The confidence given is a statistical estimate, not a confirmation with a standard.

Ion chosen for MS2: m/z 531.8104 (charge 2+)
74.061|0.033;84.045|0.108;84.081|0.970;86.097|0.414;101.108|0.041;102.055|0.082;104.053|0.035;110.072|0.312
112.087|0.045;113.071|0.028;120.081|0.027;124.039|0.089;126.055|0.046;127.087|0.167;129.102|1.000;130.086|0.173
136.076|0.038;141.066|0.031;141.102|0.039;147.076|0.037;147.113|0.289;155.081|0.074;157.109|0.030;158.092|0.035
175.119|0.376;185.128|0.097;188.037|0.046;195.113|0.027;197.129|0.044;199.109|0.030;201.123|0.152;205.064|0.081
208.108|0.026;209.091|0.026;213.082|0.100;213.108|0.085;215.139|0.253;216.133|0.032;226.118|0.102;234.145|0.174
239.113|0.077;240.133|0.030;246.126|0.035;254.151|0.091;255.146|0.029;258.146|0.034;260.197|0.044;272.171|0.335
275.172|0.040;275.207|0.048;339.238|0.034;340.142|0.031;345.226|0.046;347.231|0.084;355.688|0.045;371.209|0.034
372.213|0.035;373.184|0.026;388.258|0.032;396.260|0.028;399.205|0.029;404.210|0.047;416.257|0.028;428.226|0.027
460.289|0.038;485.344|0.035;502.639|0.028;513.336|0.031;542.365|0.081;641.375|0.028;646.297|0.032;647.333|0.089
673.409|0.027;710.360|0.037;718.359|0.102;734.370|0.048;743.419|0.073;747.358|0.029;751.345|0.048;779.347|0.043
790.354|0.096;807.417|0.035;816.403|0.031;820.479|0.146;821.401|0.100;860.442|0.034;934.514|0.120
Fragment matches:
- 147.113: y1
- 275.207: y2
- 485.344: y4
- 542.365: y5
- 673.409: y6
- 820.479: y7
- 934.514: y8
- 129.102: y1-H2O
- 130.086: y1-NH3
- 226.118: b2-NH3
- 373.184: b3-NH3
- 101.108: a1
- 84.081: K-NH3 immonium
- 86.097: L/I immonium
- 104.053: M immonium
- 120.081: F immonium
Best match: KNFMGPLKK - very strong, 99%
PTMs: none; Monoisotopic mass: 1061.6056 Da; Observed mass: 1061.606 Da; Order not fixed by the main ion series: P6-L7

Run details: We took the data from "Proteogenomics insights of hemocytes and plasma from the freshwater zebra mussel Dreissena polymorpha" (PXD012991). Source organism: Dreissena polymorpha. Enzyme: trypsin. The spectra were recorded on Q Exactive.